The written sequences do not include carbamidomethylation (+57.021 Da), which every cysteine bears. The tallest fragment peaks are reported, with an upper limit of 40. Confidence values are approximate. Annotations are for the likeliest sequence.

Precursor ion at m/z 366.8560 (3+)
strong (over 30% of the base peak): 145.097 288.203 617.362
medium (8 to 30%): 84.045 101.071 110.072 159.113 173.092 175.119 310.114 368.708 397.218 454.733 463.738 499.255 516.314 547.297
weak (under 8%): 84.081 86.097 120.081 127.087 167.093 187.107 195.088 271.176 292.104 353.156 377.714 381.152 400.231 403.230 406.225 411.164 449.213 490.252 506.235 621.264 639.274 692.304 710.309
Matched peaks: immonium L/I (86.097), immonium H (110.072), a_2 (145.097), GH-CO internal (167.093), b_2 (173.092), y_1 (175.119), GH internal (195.088), y_2-NH3 (271.176), y_2 (288.203), DGH internal (310.114), y_6-H2O^2 (368.708), y_6^2 (377.714), ADGH internal (381.152), y_7-H2O^2 (397.218), y_3 (403.230), y_7^2 (406.225), DGHT internal (411.164), y_8-H2O^2 (454.733), y_8^2 (463.738), y_9-H2O^2 (490.252), y_9^2 (499.255), y_4 (516.314), y_5 (617.362)
Possible identities:
1. TADGHTIDLR [99%]
Error: -0.3 ppm; Protein match: Larval serum protein 1 beta chain (Lsp1beta, P11996); Residues: 414-423; Taxon: Drosophila melanogaster; Neutral mass: 1097.546 Da

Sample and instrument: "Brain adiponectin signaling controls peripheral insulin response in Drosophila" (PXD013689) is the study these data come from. The specimen is from Drosophila melanogaster. Sample details: material: whole larvae lysate; extract: anti-Myc immunoprecipitation. Digest: trypsin. The peptides were measured on Q Exactive.